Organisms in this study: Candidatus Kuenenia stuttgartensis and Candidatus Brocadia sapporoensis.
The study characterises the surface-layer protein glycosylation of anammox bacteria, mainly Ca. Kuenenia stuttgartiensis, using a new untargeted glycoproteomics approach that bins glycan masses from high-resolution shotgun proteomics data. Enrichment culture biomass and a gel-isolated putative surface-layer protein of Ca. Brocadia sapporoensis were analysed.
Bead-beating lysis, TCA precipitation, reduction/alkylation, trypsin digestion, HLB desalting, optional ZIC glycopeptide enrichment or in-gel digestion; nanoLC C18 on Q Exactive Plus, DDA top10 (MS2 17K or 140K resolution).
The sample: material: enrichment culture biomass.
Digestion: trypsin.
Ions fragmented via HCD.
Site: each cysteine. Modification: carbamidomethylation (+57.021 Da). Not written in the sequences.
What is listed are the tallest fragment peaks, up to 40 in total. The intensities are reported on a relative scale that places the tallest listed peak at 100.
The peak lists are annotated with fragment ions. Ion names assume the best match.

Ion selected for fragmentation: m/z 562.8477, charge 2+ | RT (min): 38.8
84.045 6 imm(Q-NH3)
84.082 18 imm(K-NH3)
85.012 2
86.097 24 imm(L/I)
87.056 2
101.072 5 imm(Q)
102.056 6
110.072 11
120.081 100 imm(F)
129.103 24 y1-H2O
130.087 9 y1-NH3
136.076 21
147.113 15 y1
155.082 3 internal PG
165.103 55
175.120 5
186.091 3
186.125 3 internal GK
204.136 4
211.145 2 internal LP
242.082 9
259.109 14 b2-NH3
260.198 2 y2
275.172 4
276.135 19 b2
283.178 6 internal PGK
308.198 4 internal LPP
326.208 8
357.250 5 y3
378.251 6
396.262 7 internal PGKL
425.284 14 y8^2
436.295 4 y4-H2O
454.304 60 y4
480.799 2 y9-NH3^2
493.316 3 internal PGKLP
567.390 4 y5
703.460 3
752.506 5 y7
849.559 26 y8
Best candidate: FQPGKLPPIK, probability 99%
Mods: none; Chemical formula: C55H89N13O12; Calculated monoisotopic mass: 1123.6754 Da; Bond coverage: 7 of 9; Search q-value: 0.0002; Protein match: ATP synthase subunit beta (atpD, Q1Q3H0); Taxon: Kuenenia stuttgartiensis; Neutral mass: 1123.681 Da; Stretches of unproven order: F1-Q2, G4-K5